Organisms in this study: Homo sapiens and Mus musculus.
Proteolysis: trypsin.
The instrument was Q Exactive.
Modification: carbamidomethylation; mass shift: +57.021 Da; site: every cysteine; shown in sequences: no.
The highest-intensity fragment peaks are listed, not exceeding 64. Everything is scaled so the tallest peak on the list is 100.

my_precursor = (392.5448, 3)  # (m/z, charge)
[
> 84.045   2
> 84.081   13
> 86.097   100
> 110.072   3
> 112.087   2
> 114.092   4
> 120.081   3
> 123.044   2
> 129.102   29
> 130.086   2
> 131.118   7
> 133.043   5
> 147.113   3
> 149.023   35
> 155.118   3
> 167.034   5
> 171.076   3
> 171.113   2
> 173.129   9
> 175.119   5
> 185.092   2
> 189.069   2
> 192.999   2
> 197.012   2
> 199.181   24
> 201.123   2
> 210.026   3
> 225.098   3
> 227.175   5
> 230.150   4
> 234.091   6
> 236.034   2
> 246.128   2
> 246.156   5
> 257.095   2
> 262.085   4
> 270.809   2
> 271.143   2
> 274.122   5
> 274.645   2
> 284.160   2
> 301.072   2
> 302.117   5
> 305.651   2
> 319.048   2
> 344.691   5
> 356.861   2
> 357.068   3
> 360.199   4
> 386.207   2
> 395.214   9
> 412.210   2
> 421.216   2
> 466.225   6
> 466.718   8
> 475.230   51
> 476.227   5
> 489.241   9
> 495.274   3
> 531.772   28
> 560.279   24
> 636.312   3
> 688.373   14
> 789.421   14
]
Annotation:
y1 +R 175.119
y2 +A 246.156
y3 +N 360.199
y4 +E 489.241
y5 +A 560.279
y6 +K 688.373
y6^2+ 344.691
y7 +T 789.421
y7^2+ 395.214
y8^2+ +C 475.230
y9^2+ +L 531.772
b2 +IL 227.175
y7-H2O^2+ 386.207
y8-H2O^2+ 466.225
y8-NH3^2+ 466.718
a2 199.181
int. TK 230.150
int. CT-CO 234.091
int. LC-CO 246.128
int. CT 262.085
int. LC 274.122
imm(E-H2O) 84.045
imm(K-NH3) 84.081
imm(L/I) 86.097
imm(R-NH3) 112.087
imm(C(cam)) 133.043
Interpretation: ILCTKAENAR
Confidence: 0.99
Modified residues: only the fixed ones
Mass error: -0.2 ppm
Matched intensity: 69%
Bonds covered: 9 of 9
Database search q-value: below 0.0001
Protein match: Keratin, type I cuticular Ha2 (KRT32, Q14532)
Position in protein: 157-166
Taxon: Homo sapiens
Measured neutral mass: 1174.613 Da
Order taken from the database: none